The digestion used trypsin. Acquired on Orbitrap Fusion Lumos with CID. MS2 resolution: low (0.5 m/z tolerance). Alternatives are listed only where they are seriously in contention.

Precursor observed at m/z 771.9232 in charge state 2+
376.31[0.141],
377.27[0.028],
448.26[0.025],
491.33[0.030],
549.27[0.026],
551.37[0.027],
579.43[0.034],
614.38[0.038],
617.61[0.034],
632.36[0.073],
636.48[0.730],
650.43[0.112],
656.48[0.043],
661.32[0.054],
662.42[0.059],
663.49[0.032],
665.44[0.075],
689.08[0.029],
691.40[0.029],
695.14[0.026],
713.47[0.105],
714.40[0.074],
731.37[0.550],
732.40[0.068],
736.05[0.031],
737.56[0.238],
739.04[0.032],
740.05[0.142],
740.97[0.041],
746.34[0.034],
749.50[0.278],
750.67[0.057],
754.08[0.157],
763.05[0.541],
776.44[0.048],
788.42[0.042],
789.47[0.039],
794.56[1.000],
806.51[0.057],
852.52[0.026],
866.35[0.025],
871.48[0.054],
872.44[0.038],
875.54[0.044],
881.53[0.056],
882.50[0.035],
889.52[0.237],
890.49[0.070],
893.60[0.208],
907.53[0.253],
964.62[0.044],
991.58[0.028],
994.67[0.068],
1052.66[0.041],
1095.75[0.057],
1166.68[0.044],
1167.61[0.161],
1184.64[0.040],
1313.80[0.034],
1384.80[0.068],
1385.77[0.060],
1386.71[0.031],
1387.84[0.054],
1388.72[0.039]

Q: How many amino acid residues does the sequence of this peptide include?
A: 12 residues in total.

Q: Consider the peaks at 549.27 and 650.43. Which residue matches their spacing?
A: That is a gap of 101.16, so it matches threonine (T) (residue mass 101.05).

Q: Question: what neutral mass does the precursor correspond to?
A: Neutral mass = 2 × (m/z − 1.00728) = 1541.832 Da.

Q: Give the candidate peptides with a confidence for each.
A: {"NVYATTVGTPYK(+229.16)": "99%"}

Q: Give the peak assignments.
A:
mz,ion
376.31,y1
377.27,b3
448.26,b4
549.27,b5
632.36,b6-H2O
636.48,y3
650.43,b6
665.44,y10^2+
731.37,b7-H2O
737.56,y4
749.50,b7
750.67,b7 13C
763.05,precursor-H2O^2+
776.44,y5-H2O
788.42,b8-H2O
794.56,y5
806.51,b8
875.54,y6-H2O
889.52,b9-H2O
893.60,y6
907.53,b9
994.67,y7
1095.75,y8
1166.68,y9
1167.61,b11